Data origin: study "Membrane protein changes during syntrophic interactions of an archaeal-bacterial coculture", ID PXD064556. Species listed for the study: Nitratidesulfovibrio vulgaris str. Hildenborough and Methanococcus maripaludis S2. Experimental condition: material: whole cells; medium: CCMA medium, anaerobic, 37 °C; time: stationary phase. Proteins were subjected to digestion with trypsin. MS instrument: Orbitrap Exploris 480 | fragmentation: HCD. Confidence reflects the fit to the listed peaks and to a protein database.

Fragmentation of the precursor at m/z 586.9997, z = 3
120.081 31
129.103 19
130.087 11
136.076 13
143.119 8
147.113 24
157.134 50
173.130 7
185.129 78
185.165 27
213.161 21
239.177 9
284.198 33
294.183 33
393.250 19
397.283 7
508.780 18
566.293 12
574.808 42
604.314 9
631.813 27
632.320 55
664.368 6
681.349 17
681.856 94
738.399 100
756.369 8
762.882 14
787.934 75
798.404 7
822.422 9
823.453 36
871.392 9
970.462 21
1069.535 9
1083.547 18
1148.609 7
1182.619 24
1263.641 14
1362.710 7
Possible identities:
- LAVLVDGGVRDGVDVFK - 0.99
Modifications: none
Chemical formula: C79H131N21O24
Theoretical neutral mass: 1757.9676 Da
Precursor error: +5.5 ppm
Explained intensity: 80%
Backbone bonds with an ion: 10 of 16
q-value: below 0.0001
Protein: Dehydrogenase, FMN-dependent family (DVU_2784, Q727S1)
Organism: Nitratidesulfovibrio vulgaris
Order not shown by the fragments: G7-D11, G12-D14
Identified fragments: y1 at 147.113, y2 at 294.183, y3 at 393.250, y6 at 664.368, y11 at 1148.609, y11++ at 574.808, y12 at 1263.641, y12++ at 632.320, y13 at 1362.710, y13++ at 681.856, y14++ at 738.399, y15++ at 787.934, y16++ at 823.453, b2 at 185.129, b3 at 284.198, b4 at 397.283, y1-H2O at 129.103, y1-NH3 at 130.087, y9-H2O++ at 508.780, y11-NH3++ at 566.293, a2 at 157.134, int(VL-CO) at 185.165, int(VL) at 213.161, Imm-F at 120.081